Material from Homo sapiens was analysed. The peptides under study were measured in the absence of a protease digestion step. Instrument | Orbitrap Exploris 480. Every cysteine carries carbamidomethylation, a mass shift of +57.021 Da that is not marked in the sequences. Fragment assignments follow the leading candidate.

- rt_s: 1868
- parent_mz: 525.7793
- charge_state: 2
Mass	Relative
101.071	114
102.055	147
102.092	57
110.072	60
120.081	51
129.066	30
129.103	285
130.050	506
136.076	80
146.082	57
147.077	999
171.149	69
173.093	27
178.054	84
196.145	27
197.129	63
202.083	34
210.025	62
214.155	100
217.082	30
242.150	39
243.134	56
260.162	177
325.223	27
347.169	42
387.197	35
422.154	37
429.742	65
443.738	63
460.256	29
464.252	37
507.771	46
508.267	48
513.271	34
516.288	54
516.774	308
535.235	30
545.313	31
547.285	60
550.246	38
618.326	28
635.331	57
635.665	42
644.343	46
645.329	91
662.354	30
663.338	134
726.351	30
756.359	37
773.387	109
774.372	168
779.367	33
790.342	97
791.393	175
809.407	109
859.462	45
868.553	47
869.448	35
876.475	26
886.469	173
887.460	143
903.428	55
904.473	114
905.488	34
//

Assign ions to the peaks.
147.077 = y1, 260.162 = y2, 809.407 = y6, 242.150 = b2, 662.354 = b5, 791.393 = b6, 904.473 = b7, 129.066 = y1-H2O, 130.050 = y1-NH3, 243.134 = y2-NH3, 516.288 = b4-NH3, 644.343 = b5-H2O, 645.329 = b5-NH3, 773.387 = b6-H2O, 774.372 = b6-NH3, 387.197 = b6-H2O²⁺, 886.469 = b7-H2O, 887.460 = b7-NH3, 443.738 = b7-H2O²⁺, 101.071 = a1, 214.155 = a2, 516.774 = precursor-H2O²⁺, 422.154 = internal-YEE, 102.055 = E immonium, 136.076 = Y immonium

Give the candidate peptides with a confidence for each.
QIKYEELQ
Certainty: 0.98

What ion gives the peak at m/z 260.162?
m/z 260.162 is due to y2, that is, the last 2 residues (LQ), charge 1+.

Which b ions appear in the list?
b2, b5, b6 and b7.